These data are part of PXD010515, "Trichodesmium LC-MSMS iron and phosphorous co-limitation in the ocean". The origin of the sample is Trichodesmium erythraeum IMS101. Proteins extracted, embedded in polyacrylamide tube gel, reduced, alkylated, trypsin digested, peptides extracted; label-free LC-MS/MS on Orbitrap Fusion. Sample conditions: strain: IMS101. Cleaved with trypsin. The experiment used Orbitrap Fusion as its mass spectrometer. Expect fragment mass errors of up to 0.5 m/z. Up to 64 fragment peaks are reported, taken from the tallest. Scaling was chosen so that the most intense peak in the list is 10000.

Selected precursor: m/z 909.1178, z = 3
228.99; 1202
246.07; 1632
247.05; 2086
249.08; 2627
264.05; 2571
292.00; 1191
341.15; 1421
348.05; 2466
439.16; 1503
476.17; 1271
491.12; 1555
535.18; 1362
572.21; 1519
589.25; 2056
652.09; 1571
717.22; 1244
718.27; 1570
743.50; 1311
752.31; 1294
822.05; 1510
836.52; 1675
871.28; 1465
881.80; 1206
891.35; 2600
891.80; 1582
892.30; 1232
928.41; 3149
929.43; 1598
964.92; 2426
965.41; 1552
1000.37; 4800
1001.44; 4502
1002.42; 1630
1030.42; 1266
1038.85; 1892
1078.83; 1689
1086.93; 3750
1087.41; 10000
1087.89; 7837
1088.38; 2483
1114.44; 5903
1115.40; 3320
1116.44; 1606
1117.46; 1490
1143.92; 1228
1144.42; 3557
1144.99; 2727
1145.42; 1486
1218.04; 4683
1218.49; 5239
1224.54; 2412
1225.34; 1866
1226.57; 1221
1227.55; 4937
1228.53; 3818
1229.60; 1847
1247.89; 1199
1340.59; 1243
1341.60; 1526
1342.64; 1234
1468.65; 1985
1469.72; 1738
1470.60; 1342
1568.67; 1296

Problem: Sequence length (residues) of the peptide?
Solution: 23 residues in total.

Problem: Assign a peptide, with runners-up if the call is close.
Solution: QYFNPFFGRPPESETPLTNINTR
Match confidence: near certain, 99%

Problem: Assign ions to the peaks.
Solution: 718.27 -> y6, 928.41 -> y8, 1568.67 -> y14, 891.80 -> y16++, 964.92 -> y17++, 1038.85 -> y18++, 1087.41 -> y19++, 1144.42 -> y20++, 1218.04 -> y21++, 292.00 -> b2, 439.16 -> b3, 535.18 -> b4-H2O, 264.05 -> a2, 929.43 -> y8 isotope

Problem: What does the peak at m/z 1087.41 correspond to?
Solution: m/z 1087.41 is y19++: the last 19 residues (PFFGRPPESETPLTNINTR), charge 2+.

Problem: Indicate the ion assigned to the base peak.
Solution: The peak at m/z 1087.41 is assigned to y19++, which represents the last 19 residues (PFFGRPPESETPLTNINTR), charge 2+.

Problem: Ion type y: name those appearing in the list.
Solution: y6, y8, y14, y16, y17, y18, y19, y20 and y21.

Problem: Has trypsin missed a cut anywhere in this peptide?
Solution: No missed sites.